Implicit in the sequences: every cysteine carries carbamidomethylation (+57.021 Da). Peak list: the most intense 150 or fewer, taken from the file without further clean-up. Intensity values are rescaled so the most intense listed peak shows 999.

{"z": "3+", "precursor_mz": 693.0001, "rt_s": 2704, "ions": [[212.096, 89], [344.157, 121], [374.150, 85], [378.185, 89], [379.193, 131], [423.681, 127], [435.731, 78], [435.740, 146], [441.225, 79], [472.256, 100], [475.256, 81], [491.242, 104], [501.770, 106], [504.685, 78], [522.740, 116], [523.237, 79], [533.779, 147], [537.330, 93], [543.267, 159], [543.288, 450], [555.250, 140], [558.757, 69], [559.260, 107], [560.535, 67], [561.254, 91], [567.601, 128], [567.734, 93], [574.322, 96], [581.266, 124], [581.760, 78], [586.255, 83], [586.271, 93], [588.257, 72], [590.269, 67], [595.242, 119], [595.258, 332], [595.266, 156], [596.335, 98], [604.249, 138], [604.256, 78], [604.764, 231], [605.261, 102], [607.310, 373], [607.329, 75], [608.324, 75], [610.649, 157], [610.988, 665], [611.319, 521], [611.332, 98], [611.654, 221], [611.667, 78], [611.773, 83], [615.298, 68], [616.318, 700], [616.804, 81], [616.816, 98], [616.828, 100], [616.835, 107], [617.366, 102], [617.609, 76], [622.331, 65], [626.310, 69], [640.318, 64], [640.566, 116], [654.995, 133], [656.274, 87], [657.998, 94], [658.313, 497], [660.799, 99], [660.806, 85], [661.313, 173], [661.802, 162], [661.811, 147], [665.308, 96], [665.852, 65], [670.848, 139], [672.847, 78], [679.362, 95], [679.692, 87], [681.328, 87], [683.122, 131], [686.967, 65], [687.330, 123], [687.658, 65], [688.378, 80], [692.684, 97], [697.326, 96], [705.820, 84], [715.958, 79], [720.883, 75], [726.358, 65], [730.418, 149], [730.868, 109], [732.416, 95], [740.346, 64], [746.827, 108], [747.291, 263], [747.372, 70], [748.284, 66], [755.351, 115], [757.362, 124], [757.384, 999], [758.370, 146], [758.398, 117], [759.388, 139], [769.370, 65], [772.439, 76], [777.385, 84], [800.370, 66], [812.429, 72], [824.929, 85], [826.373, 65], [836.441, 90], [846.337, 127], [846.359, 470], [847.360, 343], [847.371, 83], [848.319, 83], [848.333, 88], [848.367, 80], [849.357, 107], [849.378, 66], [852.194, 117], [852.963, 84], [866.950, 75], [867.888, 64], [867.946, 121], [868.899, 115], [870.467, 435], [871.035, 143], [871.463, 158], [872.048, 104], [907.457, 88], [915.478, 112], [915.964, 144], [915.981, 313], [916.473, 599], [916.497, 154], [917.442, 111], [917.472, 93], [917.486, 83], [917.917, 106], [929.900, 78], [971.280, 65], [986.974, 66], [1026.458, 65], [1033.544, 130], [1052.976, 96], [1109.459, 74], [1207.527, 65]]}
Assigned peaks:
y6 472.256
y7 543.288
y8 658.313
y9 757.384
y9^2+ 379.193
y10 870.467
y10^2+ 435.740
y11 1033.544
y13^2+ 616.318
y14^2+ 665.852
b7 747.291
b7^2+ 374.150
b8 846.359
b8^2+ 423.681
b10^2+ 522.740
b11 1207.527
b11^2+ 604.256
b12^2+ 660.806
y8-18 640.318
y9-17 740.346
y13-18^2+ 607.310
b10-18 1026.458
b11-18^2+ 595.258
precursor-17^3+ 687.330
internal-PTYI 475.256
internal-PTYIV 574.322
b10^2+ iso1 523.237
y13^2+ iso1 616.816
precursor-17^3+ iso1 687.658
b8 iso1 847.360
y10 iso1 871.463
Likeliest peptide: GHTSGFCVPTYIVDAPGGGGK (confidence 90%)
Formula: C91H137N25O29S; Error: +2.4 ppm; Explained intensity: 33%; Bonds covered: 8 of 20; Source protein: L-lysine 2,3-aminomutase (NEF87_002590, A0ABY6HS13); Protein positions: 318-338; Protein's organism: Candidatus Lokiarchaeum; Precursor neutral mass: 2075.978 Da

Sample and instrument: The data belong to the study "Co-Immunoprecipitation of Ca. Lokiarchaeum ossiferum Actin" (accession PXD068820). Species sampled: Candidatus Lokiarchaeum ossiferum. The sample: material: formaldehyde-crosslinked cell lysate; treatment: anti-Lokiactin antibody pull-down; extract: immunoprecipitation, on-bead digest. The proteins underwent trypsin digestion. The data come from timsTOF HT.